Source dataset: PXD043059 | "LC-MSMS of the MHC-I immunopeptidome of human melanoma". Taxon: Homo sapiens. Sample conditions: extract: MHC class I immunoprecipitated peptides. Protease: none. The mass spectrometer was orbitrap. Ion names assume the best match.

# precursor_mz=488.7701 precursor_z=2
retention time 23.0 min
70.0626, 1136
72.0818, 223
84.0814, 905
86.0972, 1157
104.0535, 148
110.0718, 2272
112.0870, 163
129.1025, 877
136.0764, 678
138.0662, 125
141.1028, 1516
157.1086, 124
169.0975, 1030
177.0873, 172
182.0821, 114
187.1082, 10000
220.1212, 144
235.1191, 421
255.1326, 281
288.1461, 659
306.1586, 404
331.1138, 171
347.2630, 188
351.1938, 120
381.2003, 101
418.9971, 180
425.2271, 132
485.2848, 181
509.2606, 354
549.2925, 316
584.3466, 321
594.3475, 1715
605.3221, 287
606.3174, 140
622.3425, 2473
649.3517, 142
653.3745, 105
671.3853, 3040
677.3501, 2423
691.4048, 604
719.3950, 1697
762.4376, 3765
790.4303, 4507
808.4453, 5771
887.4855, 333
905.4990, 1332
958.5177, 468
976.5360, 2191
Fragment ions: y(2) (187.1082) | y(5) (584.3466) | y(6) (671.3853) | y(7) (808.4453) | y(8) (905.4990) | b(2) (169.0975) | b(3) (306.1586) | b(5) (549.2925) | b(6) (677.3501) | b(7) (790.4303) | b(8) (887.4855) | y(6)-18 (653.3745) | b(3)-18 (288.1461) | a(2) (141.1028) | a(6) (649.3517) | a(7) (762.4376) | precursor (976.5360) | int PH (235.1191) | int HSR (381.2003) | int SRQI (485.2848) | int HSRQ (509.2606) | int PHSRQI (719.3950) | imm(L/I) (86.0972) | imm(H) (110.0718) | imm(R-17) (112.0870)
Call: APHSRQIPA
How sure: 0.99
Other possibilities: -
Modifications: none | Elemental formula: C42H69N15O12 | Theoretical neutral mass: 975.5250 Da | Precursor mass error: +0.6 ppm | Explained intensity: 79% | Source protein: Metastasis-suppressor KiSS-1 (KISS1, Q15726) | Position in protein: 88-96 | Taxon: Homo sapiens